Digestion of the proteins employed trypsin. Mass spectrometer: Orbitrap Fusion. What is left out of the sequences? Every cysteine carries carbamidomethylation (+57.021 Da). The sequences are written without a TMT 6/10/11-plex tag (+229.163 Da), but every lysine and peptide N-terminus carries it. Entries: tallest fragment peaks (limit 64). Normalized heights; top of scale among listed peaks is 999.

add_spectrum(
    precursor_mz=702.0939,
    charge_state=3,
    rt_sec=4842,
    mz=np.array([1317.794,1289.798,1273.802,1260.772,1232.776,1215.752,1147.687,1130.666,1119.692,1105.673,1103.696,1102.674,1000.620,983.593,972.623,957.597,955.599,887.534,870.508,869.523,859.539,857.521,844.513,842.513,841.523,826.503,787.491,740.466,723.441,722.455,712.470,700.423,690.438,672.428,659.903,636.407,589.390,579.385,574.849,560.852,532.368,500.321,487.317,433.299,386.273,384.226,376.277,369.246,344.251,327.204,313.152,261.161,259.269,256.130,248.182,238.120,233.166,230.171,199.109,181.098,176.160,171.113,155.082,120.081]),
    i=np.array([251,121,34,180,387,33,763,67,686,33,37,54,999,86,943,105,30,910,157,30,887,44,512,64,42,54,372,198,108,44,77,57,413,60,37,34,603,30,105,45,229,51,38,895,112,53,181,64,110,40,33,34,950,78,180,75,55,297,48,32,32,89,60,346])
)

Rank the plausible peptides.
RPIGSFIFLGPTGVGK (almost certain)

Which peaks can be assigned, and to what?
y1 (376.277), y2 (433.299), y3 (532.368), y4 (589.390), y5 (690.438), y6 (787.491), y7 (844.513), y8 (957.597), b1 (386.273), b5 (740.466), b6 (887.534), b7 (1000.620), b8 (1147.687), b9 (1260.772), b10 (1317.794), y5-H2O (672.428), y7-H2O (826.503), b3-NH3 (579.385), b4-NH3 (636.407), b5-H2O (722.455), b5-NH3 (723.441), b6-H2O (869.523), b6-NH3 (870.508), b7-NH3 (983.593), b8-NH3 (1130.666), a5 (712.470), a6 (859.539), a7 (972.623), a8 (1119.692), a9 (1232.776), a10 (1289.798), int. GP (155.082), int. IG (171.113), int. PT-H2O (181.098), int. PT (199.109), int. FI-CO (233.166), int. GPT-H2O (238.120), int. GPT (256.130), int. FI (261.161), int. GPTG (313.152), F immonium (120.081), intact tag (230.171)

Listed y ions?
y1, y2, y3, y4, y5, y6, y7 and y8.

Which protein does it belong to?
Negative regulator of genetic competence ClpC/MecB (clpC, P37571), residues 536 to 551.